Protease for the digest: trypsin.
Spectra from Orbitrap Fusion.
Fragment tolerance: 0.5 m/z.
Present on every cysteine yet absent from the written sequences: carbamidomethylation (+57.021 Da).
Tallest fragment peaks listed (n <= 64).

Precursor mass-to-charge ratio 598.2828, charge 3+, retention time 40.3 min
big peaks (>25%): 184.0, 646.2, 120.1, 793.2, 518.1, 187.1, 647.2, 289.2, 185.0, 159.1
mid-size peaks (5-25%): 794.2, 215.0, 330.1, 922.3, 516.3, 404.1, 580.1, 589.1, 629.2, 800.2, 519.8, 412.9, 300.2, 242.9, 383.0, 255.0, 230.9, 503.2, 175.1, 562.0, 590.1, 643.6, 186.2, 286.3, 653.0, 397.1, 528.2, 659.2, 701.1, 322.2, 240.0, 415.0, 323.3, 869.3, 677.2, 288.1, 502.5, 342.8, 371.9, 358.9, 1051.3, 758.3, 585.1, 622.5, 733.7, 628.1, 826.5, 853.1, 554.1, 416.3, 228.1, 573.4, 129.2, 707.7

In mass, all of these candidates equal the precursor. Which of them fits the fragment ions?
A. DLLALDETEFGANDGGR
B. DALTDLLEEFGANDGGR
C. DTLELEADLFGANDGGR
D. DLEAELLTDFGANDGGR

(B)
Matched fragment ions of the b and y series: 11 for A, 15 for B, 11 for C and 10 for D.

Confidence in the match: almost certain
Fragment ions:
120.1  imm F
159.1  a2
175.1  y1
187.1  b2
215.0  y2-NH3
289.2  y3
300.2  b3
383.0  b4-H2O
397.1  y8 2+
404.1  y4
516.3  b5
518.1  y5
589.1  y6
629.2  b6 or y7-NH3
646.2  y7
647.2  y7 isotope
793.2  y8
794.2  y8 isotope
922.3  y9
1051.3  y10